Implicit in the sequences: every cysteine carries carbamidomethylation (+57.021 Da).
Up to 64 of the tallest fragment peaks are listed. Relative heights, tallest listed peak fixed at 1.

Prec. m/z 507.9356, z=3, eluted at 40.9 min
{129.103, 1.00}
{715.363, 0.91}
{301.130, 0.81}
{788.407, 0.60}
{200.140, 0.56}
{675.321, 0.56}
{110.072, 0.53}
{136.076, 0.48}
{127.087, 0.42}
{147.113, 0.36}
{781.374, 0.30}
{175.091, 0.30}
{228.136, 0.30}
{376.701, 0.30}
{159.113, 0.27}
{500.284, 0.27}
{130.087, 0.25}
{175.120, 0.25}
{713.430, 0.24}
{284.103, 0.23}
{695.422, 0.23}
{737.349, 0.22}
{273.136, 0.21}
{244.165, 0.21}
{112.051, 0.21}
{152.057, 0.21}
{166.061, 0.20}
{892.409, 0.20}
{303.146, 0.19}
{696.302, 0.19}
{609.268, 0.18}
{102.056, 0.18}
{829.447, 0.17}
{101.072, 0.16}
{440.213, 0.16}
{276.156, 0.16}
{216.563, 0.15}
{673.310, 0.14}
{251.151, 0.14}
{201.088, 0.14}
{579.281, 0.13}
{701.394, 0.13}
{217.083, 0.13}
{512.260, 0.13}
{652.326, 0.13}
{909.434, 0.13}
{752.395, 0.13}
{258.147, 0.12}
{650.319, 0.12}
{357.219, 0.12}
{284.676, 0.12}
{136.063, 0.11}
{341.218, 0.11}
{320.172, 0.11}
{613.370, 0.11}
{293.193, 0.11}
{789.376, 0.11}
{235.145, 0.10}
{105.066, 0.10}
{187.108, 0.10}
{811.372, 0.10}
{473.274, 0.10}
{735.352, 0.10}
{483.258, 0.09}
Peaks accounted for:
101.072  imm(Q)
102.056  imm(E)
129.103  y1-H2O
130.087  y1-NH3
136.076  imm(Y)
147.113  y1
483.258  b5-NH3
500.284  b5
613.370  b6
652.326  y5
781.374  y6
892.409  y7-NH3
909.434  y7
Best hit: VKGTNIQENEYVK (highly likely)
Error: +1.0 ppm | Matched intensity: 24% | Bond coverage: 5 of 12 | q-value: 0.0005 | Protein match: Protein pelota homolog (Pelo, Q80X73) | Taxon: Mus musculus | Neutral mass: 1520.785 Da

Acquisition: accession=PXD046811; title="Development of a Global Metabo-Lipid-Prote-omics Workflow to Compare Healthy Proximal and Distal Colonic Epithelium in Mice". Derived from Mus musculus. Sample conditions: genotype: wild type; health: healthy. The peptides result from digestion with trypsin. MS/MS on Q Exactive HF-X, fragmentation by HCD.